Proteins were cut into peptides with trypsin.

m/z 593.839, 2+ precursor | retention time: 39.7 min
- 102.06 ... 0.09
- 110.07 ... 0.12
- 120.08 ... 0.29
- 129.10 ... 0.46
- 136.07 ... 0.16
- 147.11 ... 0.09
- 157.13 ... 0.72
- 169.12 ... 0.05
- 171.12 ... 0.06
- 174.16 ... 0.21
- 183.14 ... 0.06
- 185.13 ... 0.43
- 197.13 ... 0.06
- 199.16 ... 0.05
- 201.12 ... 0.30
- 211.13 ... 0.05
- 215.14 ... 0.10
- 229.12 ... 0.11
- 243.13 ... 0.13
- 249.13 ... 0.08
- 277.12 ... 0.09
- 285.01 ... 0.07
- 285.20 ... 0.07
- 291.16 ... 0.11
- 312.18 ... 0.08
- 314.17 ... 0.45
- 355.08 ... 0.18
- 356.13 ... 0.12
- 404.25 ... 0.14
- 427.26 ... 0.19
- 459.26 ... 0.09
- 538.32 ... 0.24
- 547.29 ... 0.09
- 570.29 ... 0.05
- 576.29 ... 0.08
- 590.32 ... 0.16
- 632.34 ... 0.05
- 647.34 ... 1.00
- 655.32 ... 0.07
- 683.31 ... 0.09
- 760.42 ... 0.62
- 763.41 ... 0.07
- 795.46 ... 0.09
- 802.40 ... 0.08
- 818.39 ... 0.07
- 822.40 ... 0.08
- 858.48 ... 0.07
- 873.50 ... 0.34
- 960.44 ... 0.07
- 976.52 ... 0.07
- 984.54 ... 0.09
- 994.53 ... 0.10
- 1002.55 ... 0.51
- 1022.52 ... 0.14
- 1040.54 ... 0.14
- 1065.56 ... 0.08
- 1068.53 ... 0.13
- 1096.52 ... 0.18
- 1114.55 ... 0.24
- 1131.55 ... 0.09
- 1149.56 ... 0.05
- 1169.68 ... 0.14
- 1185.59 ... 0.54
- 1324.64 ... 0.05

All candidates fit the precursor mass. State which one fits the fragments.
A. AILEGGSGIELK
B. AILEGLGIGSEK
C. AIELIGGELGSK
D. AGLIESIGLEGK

(C)
Matched ions (b and y): 5 for A, 6 for B, 11 for C and 1 for D.

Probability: 0.99
Matched peaks:
* 102.06 = imm. E
* 129.10 = y1-H2O
* 147.11 = y1
* 157.13 = a2
* 185.13 = b2
* 215.14 = internal IE-CO
* 243.13 = internal IE
* 291.16 = y3
* 314.17 = b3
* 404.25 = y4
* 427.26 = b4
* 590.32 = y6
* 647.34 = y7
* 760.42 = y8
* 873.50 = y9
* 984.54 = y10-H2O
* 1002.55 = y10